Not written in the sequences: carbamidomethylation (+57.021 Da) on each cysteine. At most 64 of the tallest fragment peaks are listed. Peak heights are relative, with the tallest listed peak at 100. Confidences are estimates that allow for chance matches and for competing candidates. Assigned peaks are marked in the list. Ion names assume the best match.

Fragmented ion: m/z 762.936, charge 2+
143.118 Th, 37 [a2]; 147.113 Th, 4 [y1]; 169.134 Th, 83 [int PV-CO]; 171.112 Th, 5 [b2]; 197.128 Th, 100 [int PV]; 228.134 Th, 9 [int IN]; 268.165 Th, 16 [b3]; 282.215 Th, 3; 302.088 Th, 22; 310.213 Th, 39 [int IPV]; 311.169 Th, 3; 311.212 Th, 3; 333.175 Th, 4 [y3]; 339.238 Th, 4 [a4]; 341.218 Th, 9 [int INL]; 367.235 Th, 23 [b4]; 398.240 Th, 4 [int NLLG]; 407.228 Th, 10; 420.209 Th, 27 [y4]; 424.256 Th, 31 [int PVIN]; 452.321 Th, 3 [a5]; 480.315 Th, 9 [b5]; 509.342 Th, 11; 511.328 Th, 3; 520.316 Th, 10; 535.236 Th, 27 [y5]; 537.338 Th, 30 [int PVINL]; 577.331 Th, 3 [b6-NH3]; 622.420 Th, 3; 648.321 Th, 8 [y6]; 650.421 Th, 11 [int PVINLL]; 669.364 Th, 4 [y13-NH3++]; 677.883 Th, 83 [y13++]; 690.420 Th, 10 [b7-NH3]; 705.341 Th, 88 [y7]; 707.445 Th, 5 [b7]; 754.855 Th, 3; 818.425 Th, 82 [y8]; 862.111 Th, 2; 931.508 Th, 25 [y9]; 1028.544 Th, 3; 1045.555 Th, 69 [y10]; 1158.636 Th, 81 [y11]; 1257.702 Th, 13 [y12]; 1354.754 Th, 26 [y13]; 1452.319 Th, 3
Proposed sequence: GIPVINLLGIDSGEK
Match confidence: 99%
Mods: none
Elemental formula: C68H117N17O22
Theoretical neutral mass: 1523.8559 Da
From protein: DNA gyrase subunit A (gyrA, A0A3S6QLM6)
Location: 582-596
Observed mass: 1523.857 Da

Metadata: Experimental condition: organism: Liquorilactobacillus hordei; strain: TMW 1.1822; material: whole culture cells; treatment: none (single culture); time: 10 hour; medium: water kefir medium. Protease: trypsin. Setup: Q Exactive HF, HCD.